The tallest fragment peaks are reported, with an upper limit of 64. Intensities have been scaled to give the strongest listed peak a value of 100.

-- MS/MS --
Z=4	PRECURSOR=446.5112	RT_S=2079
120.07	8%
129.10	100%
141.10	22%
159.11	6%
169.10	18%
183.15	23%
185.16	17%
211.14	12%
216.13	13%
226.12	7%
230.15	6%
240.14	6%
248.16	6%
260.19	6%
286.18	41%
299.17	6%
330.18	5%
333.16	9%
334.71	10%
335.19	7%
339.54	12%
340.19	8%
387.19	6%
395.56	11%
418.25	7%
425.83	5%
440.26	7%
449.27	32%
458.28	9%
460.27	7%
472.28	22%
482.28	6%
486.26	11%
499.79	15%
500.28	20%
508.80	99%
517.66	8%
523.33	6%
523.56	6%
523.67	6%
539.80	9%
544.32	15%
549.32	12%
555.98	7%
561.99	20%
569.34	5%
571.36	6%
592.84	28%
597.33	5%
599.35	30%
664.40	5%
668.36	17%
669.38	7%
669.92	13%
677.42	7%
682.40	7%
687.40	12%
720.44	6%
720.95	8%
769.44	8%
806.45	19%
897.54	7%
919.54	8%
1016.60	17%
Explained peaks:
120.07 → y1 +T
248.16 → y2 +K
335.19 → y3 +S
549.32 → y5 +TI
677.42 → y6 +K
806.45 → y7 +E
919.54 → y8 +I
460.27 → y8++
1016.60 → y9 +P
508.80 → y9++
339.54 → y9+++
544.32 → y10++ +A
592.84 → y11++ +P
395.56 → y11+++
561.99 → y16+++
486.26 → b5
599.35 → b6 +L
230.15 → y2-H2O
499.79 → y9-H2O++
500.28 → y9-NH3++
669.38 → y13-NH3++
169.10 → b2-H2O
340.19 → b7-NH3++
159.11 → a2
183.15 → int(LP-CO)
211.14 → int(LP)
216.13 → int(SK)
330.18 → int(SNK)
387.19 → int(SNKG)
Peptide: VSNKGLPAPIEKTISKT
Certainty: confident, 99%
Other contenders: none
Bonds covered: 12 of 16; Stretches of unproven order: S2-G5, T13-I14

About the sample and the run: This sample is of Homo sapiens origin. MS/MS fragmentation: HCD.